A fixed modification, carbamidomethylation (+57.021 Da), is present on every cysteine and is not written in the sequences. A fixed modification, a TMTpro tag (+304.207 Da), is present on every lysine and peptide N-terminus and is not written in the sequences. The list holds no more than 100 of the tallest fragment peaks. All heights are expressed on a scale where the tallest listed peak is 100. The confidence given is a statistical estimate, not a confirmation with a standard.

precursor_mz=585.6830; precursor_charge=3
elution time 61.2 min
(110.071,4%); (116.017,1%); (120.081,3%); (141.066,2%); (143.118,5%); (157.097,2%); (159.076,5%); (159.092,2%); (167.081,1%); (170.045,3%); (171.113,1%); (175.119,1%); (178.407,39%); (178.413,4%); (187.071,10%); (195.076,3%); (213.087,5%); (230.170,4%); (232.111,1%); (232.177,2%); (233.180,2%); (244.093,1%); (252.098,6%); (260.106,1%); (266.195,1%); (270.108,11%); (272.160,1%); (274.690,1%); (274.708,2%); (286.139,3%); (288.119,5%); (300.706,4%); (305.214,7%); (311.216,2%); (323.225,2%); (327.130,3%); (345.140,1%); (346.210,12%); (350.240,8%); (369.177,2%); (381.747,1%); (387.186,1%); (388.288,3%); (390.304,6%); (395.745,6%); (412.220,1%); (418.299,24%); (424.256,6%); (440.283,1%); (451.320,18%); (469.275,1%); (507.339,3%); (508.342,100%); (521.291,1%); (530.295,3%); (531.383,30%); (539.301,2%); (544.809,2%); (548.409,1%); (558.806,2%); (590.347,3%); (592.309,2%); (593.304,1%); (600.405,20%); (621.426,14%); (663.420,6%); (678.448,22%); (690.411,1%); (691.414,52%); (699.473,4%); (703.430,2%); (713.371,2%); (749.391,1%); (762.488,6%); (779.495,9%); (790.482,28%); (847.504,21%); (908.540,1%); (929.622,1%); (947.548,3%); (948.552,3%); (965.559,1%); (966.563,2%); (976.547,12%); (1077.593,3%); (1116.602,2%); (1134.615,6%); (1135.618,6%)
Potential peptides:
1. ILCVGETGIGK 0.95
Formula: C65[13C]14H137N15[15N]4O22S
Observed mass: 1754.027 Da
Peak identities: 451.320 is y1 | 508.342 is y2 | 621.426 is y3 | 311.216 is y3 2+ | 678.448 is y4 | 779.495 is y5 | 908.540 is y6 | 965.559 is y7 | 418.299 is b1 | 531.383 is b2 | 691.414 is b3 | 790.482 is b4 | 847.504 is b5 | 976.547 is b6 | 1077.593 is b7 | 1134.615 is b8 | 947.548 is y7-H2O | 1116.602 is b8-H2O | 390.304 is a1 | 663.420 is a3 | 762.488 is a4 | 948.552 is a6 | 141.066 is internal TG-H2O | 143.118 is internal GI-CO | 157.097 is internal VG | 159.076 is internal TG | 171.113 is internal GI | 187.071 is internal GE | 232.111 is internal CV-CO | 260.106 is internal CV | 270.108 is internal GET-H2O | 272.160 is internal TGI | 286.139 is internal VGE | 288.119 is internal GET | 345.140 is internal GETG | 387.186 is internal VGET | 305.214 is tag ion | 966.563 is y7 isotope | 1135.618 is b8 isotope

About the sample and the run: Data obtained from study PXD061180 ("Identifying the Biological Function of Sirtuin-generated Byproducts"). Species sampled: Homo sapiens. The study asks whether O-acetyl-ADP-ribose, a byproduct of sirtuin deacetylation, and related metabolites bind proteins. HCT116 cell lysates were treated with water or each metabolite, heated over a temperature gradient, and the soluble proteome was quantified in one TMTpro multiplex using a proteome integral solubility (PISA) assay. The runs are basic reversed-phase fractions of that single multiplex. Conditions of this sample: strain: HCT116; material: cell lysate; extract: soluble fraction after 48-58 °C heat gradient; multiplexed treatments: water control, O-acetyl-ADP-ribose, ADP-ribose, nicotinamide, NAD, AMP (1 mM each). The proteins underwent trypsin digestion. The peptide ions were fragmented by HCD; the mass spectrometer was Orbitrap Fusion Lumos.